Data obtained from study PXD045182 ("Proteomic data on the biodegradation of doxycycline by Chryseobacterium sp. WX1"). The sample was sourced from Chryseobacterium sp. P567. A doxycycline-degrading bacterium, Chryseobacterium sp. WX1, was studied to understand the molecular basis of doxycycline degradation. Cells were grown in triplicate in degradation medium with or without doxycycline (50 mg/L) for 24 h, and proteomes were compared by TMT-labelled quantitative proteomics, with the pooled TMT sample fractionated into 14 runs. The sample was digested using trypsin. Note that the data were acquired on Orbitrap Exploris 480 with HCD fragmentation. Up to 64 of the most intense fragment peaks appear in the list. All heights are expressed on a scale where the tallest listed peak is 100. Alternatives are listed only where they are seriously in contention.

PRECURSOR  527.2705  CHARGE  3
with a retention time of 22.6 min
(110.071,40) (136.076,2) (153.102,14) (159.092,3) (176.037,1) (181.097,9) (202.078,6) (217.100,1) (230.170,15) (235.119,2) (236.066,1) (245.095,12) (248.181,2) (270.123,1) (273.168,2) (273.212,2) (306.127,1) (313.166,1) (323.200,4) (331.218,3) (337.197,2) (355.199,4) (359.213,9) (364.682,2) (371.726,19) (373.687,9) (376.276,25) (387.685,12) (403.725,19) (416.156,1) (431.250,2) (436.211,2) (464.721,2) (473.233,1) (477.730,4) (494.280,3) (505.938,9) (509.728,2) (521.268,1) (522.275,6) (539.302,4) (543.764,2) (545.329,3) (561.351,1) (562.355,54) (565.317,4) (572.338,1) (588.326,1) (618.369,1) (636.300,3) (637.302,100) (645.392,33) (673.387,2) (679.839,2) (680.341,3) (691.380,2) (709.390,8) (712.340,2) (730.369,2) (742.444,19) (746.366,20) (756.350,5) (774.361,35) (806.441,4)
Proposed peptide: (+229.16)-EYDHPM(+15.99)WK(+229.16)
Certainty: 99%
Alternatives: n/a
Modified residues: a TMT 6/10/11-plex tag on the N-terminus, oxidation on M6 and a TMT 6/10/11-plex tag on K8; Calculated monoisotopic mass: 1578.7906 Da; Error: -0.6 ppm; Matched intensity: 84%; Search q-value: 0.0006; Protein: Glycosyl hydrolase (AOB46_02560, A0A0N0ZXG6); Precursor neutral mass: 1578.790 Da; Order taken from the database: none
Marked peaks:
y1 376.276
y2 562.355
y3 709.390
y3++ 355.199
y4 806.441
y4++ 403.725
b1 359.213
b2 522.275
b3 637.302
b4 774.361
b4++ 387.685
b5++ 436.211
b6++ 509.728
y2-NH3 545.329
y2-NH3++ 273.168
y3-CH4SO 645.392
y3-H2O 691.380
y3-CH4SO++ 323.200
y4-CH4SO 742.444
y4-CH4SO++ 371.726
b4-H2O 756.350
a1 331.218
a2 494.280
a4 746.366
p-CH4SO+++ 505.938
p-H2O+++ 521.268
int PM(+15.99)-CO 217.100
int HP 235.119
int PM(+15.99) 245.095
int YDH 416.156
imm(H) 110.071
imm(Y) 136.076
imm(W) 159.092
intact tag 230.170